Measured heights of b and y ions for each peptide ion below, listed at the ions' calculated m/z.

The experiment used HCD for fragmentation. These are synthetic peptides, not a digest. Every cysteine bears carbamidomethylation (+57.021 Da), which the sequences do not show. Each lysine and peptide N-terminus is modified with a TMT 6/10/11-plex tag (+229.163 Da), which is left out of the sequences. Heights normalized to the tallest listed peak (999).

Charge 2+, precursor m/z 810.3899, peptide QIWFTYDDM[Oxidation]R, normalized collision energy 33
175.119 210 y1
322.154 648 y2
358.229 999 b1
437.181 123 y3
471.313 683 b2
657.392 403 b3
804.461 263 b4
816.319 35 y6
905.508 175 b5
963.388 35 y7
1068.572 35 b6
1149.467 35 y8
1183.599 158 b7
1262.551 18 y9
1298.625 350 b8

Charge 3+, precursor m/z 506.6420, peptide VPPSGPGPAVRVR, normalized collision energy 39
175.119 250 y1
274.187 60 y2
329.239 889 b1
349.227 130 y6++
377.738 30 y7++
426.264 180 y8++
430.288 20 y3
454.775 130 y9++
498.291 90 y10++
546.817 390 y11++
595.344 999 y12++
600.394 20 y5
610.376 60 b4
622.869 60 b11++
667.398 190 b5
672.404 10 b12++
697.447 60 y6
754.468 60 y7
821.472 30 b7
851.521 20 y8
908.542 20 y9
995.574 30 y10
1092.627 30 y11

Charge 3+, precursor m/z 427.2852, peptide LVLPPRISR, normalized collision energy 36
175.119 280 y1
262.151 60 y2
314.698 40 y5++
343.254 440 b1
363.224 300 y6++
375.235 140 y3
419.767 120 y7++
442.323 999 b2
453.310 70 b6++
469.301 170 y8++
509.852 10 b7++
553.368 60 b8++
555.407 629 b3
628.389 60 y5
725.442 250 y6
838.526 50 y7
937.594 40 y8

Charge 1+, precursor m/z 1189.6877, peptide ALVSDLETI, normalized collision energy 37
233.150 10 y2
301.207 819 b1
414.291 999 b2
513.360 420 b3
600.392 140 b4
715.419 969 b5
828.503 150 b6
957.545 130 b7
1058.593 20 b8

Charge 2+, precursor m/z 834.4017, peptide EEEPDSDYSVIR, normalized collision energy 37
175.119 639 y1
288.203 60 y2
359.213 360 b1
387.271 50 y3
474.303 80 y4
488.255 380 b2
617.298 669 b3
637.367 999 y5
714.351 30 b4
752.394 40 y6
829.378 390 b5
839.426 629 y7
916.410 60 b6
954.453 20 y8
1031.437 619 b7
1051.505 500 y9
1180.548 130 y10
1194.500 80 b8
1281.532 160 b9
1309.591 170 y11
1380.600 50 b10
1493.684 120 b11

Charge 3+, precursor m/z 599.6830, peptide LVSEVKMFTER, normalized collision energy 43
175.119 999 y1
304.162 70 y2
343.254 589 b1
405.209 90 y3
442.323 280 b2
520.792 30 y6++
529.355 160 b3
552.278 100 y4
557.865 669 b6++
570.326 170 y7++
623.386 310 b7++
634.847 50 y8++
658.397 330 b4
678.363 160 y9++
683.318 80 y5
696.920 130 b8++
727.897 240 y10++
747.444 90 b9++
757.466 120 b5
811.965 140 b10++
1040.576 60 y6
1139.644 30 y7
1355.719 50 y9

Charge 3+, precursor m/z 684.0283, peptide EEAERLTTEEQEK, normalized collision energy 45
253.163 66 y2++
359.213 637 b1
376.276 999 y1
422.722 241 b5++
479.264 22 b6++
488.255 944 b2
505.318 516 y2
529.788 22 b7++
559.292 922 b3
580.311 33 b8++
633.377 362 y3
644.833 165 b9++
681.875 55 y9++
688.335 768 b4
709.354 165 b10++
746.396 22 y10++
762.419 318 y4
781.915 55 y11++
837.905 66 b12++
844.436 66 b5
846.436 66 y12++
891.462 187 y5
992.510 176 y6
1093.557 132 y7
1206.641 121 y8
1288.658 66 b9
1417.701 55 b10
1545.759 33 b11
1674.802 33 b12

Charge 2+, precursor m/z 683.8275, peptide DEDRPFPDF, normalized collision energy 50
166.086 140 y1
281.113 290 y2
345.197 989 b1
373.188 190 b4++
378.166 579 y3
421.714 20 b5++
474.240 509 b2
525.234 60 y4
589.267 999 b3
622.287 10 y5
778.388 50 y6
893.415 20 y7
1022.458 20 y8

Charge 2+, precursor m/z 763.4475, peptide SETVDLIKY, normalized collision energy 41
317.202 140 b1
446.245 250 b2
539.339 280 y2
547.292 260 b3
646.361 110 b4
652.423 110 y3
761.388 999 b5
765.507 130 y4
874.472 260 b6
880.534 60 y5
987.556 110 b7
1209.693 20 y8

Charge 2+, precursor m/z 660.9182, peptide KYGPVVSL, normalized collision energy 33
132.102 20 y1
219.134 90 y2
318.202 20 y3
452.786 70 b4++
502.321 849 b5++
514.324 20 y5
551.855 999 b6++
587.428 60 b1
595.371 430 b7++
750.491 30 b2
807.513 40 b3
1003.634 60 b5
1102.703 30 b6

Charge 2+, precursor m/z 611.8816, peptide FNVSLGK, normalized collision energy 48
376.276 260 y1
377.239 599 b1
433.297 549 y2
491.282 999 b2
546.381 220 y3
590.350 290 b3
633.413 370 y4
677.382 320 b4
732.482 100 y5
790.466 50 b5
846.525 70 y6
847.488 50 b6